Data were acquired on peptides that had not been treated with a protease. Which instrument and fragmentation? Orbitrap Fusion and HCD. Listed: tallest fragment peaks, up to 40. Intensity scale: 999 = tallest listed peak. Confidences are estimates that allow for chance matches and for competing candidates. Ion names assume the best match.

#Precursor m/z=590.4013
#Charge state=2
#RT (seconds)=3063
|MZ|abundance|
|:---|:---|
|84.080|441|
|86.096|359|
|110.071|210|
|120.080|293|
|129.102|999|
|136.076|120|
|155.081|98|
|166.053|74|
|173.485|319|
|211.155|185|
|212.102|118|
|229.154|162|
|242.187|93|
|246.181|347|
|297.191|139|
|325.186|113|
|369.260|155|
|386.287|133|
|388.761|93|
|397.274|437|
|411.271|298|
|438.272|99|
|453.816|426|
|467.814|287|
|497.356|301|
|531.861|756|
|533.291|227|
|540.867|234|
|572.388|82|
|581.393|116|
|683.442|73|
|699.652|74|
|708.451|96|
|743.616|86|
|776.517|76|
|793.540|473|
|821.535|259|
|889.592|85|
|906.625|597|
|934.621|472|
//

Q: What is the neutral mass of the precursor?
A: 1178.788 Da, obtained as 2 × (m/z − 1.00728).

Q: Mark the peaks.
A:
m/z 531.861: b10 2+
m/z 906.625: a9
m/z 793.540: a8
m/z 934.621: b9
m/z 84.080: imm. K-NH3
m/z 86.096: imm. L/I
m/z 246.181: y2
m/z 497.356: b4
m/z 411.271: b8 2+
m/z 467.814: b9 2+
m/z 821.535: b8
m/z 229.154: y2-NH3
m/z 369.260: b3
m/z 212.102: int(PGG)
m/z 581.393: prec-H2O 2+
m/z 325.186: int(PGGL)
m/z 438.272: int(PGGLL)
m/z 708.451: b7
m/z 683.442: y7

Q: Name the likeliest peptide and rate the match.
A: RVLKPGGLLKV [firm]

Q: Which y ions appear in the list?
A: y2 and y7.

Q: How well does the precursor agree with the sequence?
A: The computed m/z is 590.4004; the error is therefore +1.5 ppm.

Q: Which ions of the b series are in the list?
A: b3, b4, b7, b8, b9 and b10.